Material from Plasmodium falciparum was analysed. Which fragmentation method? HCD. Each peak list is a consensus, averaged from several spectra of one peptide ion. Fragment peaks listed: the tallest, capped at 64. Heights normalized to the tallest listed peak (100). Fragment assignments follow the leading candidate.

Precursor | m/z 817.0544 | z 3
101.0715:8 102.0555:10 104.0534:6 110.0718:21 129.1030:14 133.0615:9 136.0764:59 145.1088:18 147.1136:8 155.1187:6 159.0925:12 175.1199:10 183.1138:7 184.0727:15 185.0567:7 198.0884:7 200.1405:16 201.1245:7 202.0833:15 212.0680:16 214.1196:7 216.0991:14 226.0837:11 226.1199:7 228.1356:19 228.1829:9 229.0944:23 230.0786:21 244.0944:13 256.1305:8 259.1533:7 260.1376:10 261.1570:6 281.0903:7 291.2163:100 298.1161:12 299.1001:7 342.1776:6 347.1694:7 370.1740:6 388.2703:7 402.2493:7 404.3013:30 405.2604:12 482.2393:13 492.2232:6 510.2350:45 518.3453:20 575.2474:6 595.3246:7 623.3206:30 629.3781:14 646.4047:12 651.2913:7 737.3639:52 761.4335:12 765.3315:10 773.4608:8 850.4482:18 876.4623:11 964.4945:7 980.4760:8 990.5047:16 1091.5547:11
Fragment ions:
- imm(Q), 101.0715
- imm(Y), 136.0764
- intact tag, 145.1088
- int TN-H2O, 198.0884
- int IN-CO, 200.1405
- int ND-CO, 202.0833
- int TN, 216.0991
- int IN, 228.1356
- int NN, 229.0944
- int ND, 230.0786
- int DQ, 244.0944
- b1, 260.1376
- int S[+79.9663]L, 281.0903
- y1, 291.2163
- int NIN, 342.1776
- b2, 347.1694
- y2, 404.3013
- a3, 482.2393
- b3-H2O, 492.2232
- b3, 510.2350
- y3, 518.3453
- a4, 595.3246
- b4, 623.3206
- y4-NH3, 629.3781
- y4, 646.4047
- b5, 737.3639
- y5, 761.4335
- b6, 850.4482
- y6, 876.4623
- b7, 964.4945
- y7, 990.5047
- y8, 1091.5547
Leading candidate: [+144.1021]-DSYININNS[+79.9663]LTNDDQNLK[+144.1021]
Probability: 95%
Elemental formula: C94[13C]6H162N27[15N]2O40P
Theoretical neutral mass: 2448.1413 Da
Share of listed intensity explained: 69%
Backbone bonds with an ion: 15 of 17
Order taken from the database: N8-L10